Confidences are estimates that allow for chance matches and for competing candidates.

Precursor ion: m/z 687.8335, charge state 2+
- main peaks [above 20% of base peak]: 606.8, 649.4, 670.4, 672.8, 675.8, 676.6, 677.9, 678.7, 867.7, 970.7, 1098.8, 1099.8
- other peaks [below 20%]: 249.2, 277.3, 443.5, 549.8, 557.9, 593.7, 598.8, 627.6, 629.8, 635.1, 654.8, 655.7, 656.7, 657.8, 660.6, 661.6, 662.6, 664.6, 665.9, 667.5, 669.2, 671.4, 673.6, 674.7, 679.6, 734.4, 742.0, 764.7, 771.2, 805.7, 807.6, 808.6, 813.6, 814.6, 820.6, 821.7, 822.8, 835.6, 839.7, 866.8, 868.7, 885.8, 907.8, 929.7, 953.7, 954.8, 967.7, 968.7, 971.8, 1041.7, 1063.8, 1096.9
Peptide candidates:
1. YLGAYM(+15.99)VDLEGK (confidence 99%)
PTMs: oxidation on M6
Chemical formula: C62H95N13O20S
Monoisotopic mass: 1373.6537 Da
Error: -0.9 ppm
Matched intensity: 34%
Neutral mass: 1373.652 Da
Stretches of unproven order: Y1-L2, V7-D8, L9-K12
Assignments: 277.3 [b2+], 660.6 [y6+], 678.7 [precursor-H2O++], 807.6 [y7+], 808.6 [y7+ isotope], 929.7 [b8+], 953.7 [y8-NH3+], 970.7 [y8+], 971.8 [y8+ isotope], 1041.7 [y9+], 1098.8 [y10+], 1099.8 [y10+ isotope]

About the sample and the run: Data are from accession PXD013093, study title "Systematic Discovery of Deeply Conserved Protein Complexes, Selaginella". Species sampled: Selaginella moellendorffii. The sample: run type: fraction series; material: green tissue; extract: native protein extract, size exclusion chromatography; fraction: SEC fraction 23. enzyme=trypsin. Run on Orbitrap Fusion Lumos. Expect fragment mass errors of up to 0.5 m/z.